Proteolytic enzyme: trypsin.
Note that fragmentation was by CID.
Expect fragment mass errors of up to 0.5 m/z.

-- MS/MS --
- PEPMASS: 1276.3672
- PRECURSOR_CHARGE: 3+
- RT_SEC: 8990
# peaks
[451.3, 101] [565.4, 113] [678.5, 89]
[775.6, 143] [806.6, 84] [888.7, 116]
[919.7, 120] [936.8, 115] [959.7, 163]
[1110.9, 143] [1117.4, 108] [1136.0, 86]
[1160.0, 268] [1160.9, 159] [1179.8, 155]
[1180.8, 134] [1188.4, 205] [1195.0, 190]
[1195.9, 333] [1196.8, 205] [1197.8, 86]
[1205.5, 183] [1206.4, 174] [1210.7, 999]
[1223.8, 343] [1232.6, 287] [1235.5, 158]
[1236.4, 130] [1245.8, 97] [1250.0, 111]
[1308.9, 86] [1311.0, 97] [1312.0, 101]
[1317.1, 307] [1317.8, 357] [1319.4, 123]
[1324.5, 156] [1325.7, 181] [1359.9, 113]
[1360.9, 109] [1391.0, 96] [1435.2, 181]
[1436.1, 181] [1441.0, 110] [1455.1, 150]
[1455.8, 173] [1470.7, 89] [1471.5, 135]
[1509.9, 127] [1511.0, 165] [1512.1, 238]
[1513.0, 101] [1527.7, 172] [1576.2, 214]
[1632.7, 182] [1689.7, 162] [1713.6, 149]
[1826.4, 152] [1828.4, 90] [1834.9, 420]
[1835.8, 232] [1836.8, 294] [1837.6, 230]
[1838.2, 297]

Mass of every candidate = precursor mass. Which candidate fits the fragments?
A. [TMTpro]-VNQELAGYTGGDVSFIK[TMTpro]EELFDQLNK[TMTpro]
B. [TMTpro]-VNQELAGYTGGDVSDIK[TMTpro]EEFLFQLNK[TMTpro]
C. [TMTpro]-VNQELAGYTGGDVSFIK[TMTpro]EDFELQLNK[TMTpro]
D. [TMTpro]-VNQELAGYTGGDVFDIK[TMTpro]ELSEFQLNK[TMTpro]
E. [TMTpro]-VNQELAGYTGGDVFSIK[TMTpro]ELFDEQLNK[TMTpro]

Best fit: C

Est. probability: 0.99
Fragment assignments: y1 at 451.3, y2 at 565.4, y3 at 678.5, b4 at 775.6, y4 at 806.6, b5 at 888.7, y5 at 919.7, y10^2 at 936.8, b6 at 959.7, y14^2 at 1160.0, b8 at 1179.8, b8 iso1 at 1180.8, b17^2 at 1195.0, y7 at 1195.9, y7 iso1 at 1196.8, y16^2 at 1245.8, b19^2 at 1317.1, y20^2 at 1435.2, b21^2 at 1455.1, y21^2 at 1470.7, b12 at 1509.9